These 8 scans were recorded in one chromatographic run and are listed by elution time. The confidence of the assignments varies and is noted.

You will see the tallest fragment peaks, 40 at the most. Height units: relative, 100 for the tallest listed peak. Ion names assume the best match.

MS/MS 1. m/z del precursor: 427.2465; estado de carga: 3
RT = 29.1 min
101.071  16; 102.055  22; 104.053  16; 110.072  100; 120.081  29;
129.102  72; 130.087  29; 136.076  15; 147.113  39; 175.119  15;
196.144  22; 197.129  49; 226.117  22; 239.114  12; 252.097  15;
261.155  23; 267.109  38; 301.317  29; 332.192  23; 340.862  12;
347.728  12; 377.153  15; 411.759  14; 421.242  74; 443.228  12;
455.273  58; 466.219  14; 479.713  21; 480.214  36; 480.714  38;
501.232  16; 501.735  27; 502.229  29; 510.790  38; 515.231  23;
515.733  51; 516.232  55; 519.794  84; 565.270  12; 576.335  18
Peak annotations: y1 +R (175.119); y5++ (347.728); y6++ +Q (411.759); y7++ +S (455.273); y8++ +E (519.794); y9++ +L (576.335); y8-H2O++ (510.790); a1 (101.071); parent-H2O+++ (421.242); Imm-E (102.055); Imm-H (110.072)
Match: QLESQLHRLR - 0.99

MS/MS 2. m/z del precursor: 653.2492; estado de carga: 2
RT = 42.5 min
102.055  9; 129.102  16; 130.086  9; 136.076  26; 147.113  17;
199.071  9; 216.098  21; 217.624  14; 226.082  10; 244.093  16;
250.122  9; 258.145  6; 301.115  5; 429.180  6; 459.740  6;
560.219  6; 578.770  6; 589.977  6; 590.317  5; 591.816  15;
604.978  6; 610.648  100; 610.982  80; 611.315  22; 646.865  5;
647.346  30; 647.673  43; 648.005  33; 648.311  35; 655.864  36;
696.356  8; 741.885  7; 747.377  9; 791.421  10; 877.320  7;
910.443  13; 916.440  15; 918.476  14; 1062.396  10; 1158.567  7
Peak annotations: y1 +K (147.113); y2 +C (250.122); y4 +M(ox)Y (560.219); y7 +DAM (877.320); y9 +GQ (1062.396); b2 +NE (244.093); b3 +G (301.115); y1-H2O (129.102); y1-NH3 (130.086); b2-H2O (226.082); a2 (216.098); Imm-E (102.055); Imm-Y (136.076)
Match: NEGQDAMM(ox)YCK - 0.90; NEGQDAM(ox)MYCK - 0.05

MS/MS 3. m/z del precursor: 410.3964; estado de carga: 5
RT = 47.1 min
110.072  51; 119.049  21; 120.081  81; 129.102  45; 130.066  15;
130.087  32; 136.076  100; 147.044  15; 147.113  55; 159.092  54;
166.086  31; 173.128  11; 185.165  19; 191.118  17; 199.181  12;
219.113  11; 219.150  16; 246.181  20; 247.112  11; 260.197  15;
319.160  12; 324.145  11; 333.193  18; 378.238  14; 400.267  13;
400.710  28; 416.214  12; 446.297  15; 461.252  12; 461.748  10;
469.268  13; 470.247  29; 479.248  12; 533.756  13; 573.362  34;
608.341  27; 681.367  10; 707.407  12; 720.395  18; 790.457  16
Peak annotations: y1 +K (147.113); y2 +W (333.193); y3 +H (470.247); y1-H2O (129.102); y1-NH3 (130.087); Imm-H (110.072); Imm-Y (136.076); Imm-W (159.092)
Match: YGESRHSQGINWYHWK - 0.60

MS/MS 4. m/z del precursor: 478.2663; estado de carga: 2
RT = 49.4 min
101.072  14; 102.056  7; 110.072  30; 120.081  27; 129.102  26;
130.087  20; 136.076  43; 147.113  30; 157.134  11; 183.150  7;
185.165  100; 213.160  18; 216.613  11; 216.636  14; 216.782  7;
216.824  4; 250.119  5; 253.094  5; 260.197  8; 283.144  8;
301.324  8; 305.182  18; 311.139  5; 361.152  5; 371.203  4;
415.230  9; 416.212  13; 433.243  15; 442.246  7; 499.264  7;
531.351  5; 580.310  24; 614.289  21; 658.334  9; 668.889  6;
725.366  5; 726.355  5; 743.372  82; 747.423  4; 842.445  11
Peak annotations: y1 +K (147.113); y3 +GT (305.182); y4 +Q (433.243); y5 +F (580.310); y6 +Y (743.372); y7 +V (842.445); b2 +LV (213.160); y1-H2O (129.102); y1-NH3 (130.087); y4-H2O (415.230); y4-NH3 (416.212); y6-H2O (725.366); a2 (185.165); internal YF-CO (283.144); internal YF (311.139); Imm-Q (101.072); Imm-F (120.081); Imm-Y (136.076)
Match: LVYFQGTK - 0.99

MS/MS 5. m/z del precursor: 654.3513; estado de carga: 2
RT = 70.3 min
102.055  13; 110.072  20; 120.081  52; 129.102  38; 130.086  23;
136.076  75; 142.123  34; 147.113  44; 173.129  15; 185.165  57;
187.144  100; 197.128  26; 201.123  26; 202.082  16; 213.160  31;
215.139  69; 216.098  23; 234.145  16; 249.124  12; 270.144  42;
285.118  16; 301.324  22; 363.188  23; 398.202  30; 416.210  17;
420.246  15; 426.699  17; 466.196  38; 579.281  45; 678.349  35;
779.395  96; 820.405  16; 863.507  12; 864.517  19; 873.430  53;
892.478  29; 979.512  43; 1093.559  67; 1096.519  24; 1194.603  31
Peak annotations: y1 +K (147.113); y3 +SE (363.188); y4 +C (466.196); y5 +L (579.281); y6 +V (678.349); y7 +T (779.395); y8 +L (892.478); y9 +S (979.512); y10 +N (1093.559); y11 +T (1194.603); b2 +IT (215.139); b4 +NS (416.210); y1-H2O (129.102); y1-NH3 (130.086); b2-H2O (197.128); b4-H2O (398.202); a2 (187.144); internal SL-CO (173.129); internal VL-CO (185.165); internal SL (201.123); internal NS (202.082); internal VL (213.160); internal TN (216.098); Imm-E (102.055)
Match: ITNSLTVLCSEK - 0.90

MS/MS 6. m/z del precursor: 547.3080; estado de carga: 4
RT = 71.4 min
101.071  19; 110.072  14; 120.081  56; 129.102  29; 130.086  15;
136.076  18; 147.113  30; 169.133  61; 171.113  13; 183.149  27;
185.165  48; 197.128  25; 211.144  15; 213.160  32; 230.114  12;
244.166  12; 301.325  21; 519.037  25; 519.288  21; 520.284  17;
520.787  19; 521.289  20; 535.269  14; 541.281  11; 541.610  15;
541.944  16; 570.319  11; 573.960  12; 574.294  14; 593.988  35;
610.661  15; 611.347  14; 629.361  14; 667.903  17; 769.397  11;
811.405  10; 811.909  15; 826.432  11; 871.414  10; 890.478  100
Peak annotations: y1 +K (147.113); y2 +P (244.166); y16++ (890.478); y16+++ (593.988); y19++++ +PPV (519.037); b2 +LP (211.144); b17+++ (610.661); y1-H2O (129.102); y1-NH3 (130.086); a2 (183.149); y19++++ isotope (519.288)
Match: LPPVPSSRPGDSWLSRPIPK - 0.90

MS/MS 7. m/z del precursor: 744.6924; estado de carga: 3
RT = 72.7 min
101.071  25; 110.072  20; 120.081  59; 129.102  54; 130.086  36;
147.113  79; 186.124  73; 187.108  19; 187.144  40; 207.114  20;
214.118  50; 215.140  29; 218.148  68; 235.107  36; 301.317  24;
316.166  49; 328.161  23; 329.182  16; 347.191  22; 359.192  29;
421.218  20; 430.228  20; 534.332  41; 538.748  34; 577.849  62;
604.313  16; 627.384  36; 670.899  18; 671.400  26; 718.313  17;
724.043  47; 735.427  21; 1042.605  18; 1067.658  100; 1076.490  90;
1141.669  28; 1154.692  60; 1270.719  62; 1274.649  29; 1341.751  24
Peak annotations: y1 +K (147.113); y3 +PD (359.192); y4 +A (430.228); y9 (1076.490); y9++ (538.748); b2 +TL (215.140); y1-H2O (129.102); y1-NH3 (130.086); a2 (187.144); Imm-Q (101.071)
Match: TLAQAMLNNAQPEQYEAPDK - 0.90
Further peaks fit a co-eluting peptide: FSVSPVVRVAVEAK [z=2] - y2 (218.148); b2 (235.107); y3 (347.191); b10 (1042.605); y10 (1067.658); b11 (1141.669); y11 (1154.692); b12 (1270.719); b13 (1341.751)

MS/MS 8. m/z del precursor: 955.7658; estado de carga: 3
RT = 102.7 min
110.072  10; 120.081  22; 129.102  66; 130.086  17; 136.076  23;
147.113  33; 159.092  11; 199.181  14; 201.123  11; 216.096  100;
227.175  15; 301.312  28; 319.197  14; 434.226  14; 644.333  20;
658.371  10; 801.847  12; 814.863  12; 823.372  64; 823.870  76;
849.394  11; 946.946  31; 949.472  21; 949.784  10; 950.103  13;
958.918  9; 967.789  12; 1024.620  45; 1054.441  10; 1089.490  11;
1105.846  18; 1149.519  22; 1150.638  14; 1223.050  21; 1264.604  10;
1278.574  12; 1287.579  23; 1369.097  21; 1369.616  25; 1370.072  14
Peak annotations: y1 +K (147.113); y3 +TA (319.197); y4 +D (434.226); y8 (949.472); y11 +TVD (1264.604); y21++ (1149.519); y22++ +F (1223.050); y23++ +E (1287.579); y24++ +Y (1369.097); b17++ (958.918); y1-H2O (129.102); y1-NH3 (130.086); y2-NH3 (201.123); y6-H2O (644.333); y17-NH3++ (946.946); y23-H2O++ (1278.574); b7-H2O (823.372); parent-NH3+++ (950.103); Imm-F (120.081); Imm-Y (136.076); Imm-W (159.092)
Match: KYEFGESDLRSACDTVDTWLDDTAK - 0.90

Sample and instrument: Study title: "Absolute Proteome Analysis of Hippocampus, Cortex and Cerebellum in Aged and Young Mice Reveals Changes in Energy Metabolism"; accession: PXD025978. Sample species: Mus musculus. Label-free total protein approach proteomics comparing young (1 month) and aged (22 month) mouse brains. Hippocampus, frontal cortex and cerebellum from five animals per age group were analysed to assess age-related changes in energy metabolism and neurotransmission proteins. Sample details: strain: C57BL/10J; extract: SDS lysate, MED FASP LysC and trypsin digest. The peptides result from digestion with trypsin. Instrument: Q Exactive HF, HCD.